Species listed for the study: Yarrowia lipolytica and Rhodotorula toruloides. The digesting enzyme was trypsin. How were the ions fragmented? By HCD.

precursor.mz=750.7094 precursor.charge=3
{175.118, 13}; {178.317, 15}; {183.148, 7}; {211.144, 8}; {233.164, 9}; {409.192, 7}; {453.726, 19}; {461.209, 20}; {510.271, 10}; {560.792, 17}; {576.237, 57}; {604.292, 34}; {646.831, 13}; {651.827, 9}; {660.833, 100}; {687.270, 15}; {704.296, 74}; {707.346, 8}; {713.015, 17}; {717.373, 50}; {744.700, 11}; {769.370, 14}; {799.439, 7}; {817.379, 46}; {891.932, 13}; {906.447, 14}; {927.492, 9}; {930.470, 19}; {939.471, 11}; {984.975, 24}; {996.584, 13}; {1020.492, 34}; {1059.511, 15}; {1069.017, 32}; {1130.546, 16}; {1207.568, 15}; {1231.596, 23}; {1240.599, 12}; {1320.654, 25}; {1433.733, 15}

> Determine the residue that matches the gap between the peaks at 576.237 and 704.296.
A difference of 128.059 is observed; it matches glutamine (Q), residue mass 128.059.

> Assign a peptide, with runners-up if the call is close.
1. IPAWTAEHLTAELLQN(deam)GGGDR (99%)

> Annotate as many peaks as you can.
660.833 b12²⁺, 704.296 y7, 576.237 y6, 717.373 b13²⁺, 817.379 y8, 1020.492 y19²⁺, 1069.017 y20²⁺, 1320.654 b12, 984.975 y18²⁺, 1231.596 y12, 461.209 y5, 930.470 y9, 453.726 b8²⁺, 560.792 b10²⁺, 713.015 y20³⁺, 1130.546 y11, 687.270 y7-NH3, 1433.733 b13, 1059.511 y10, 906.447 b8, 891.932 y17²⁺, 175.118 y1, 744.700 prec-H2O³⁺, 510.271 b9²⁺, 651.827 b12-H2O²⁺, 211.144 b2, 409.192 y8²⁺, 183.148 a2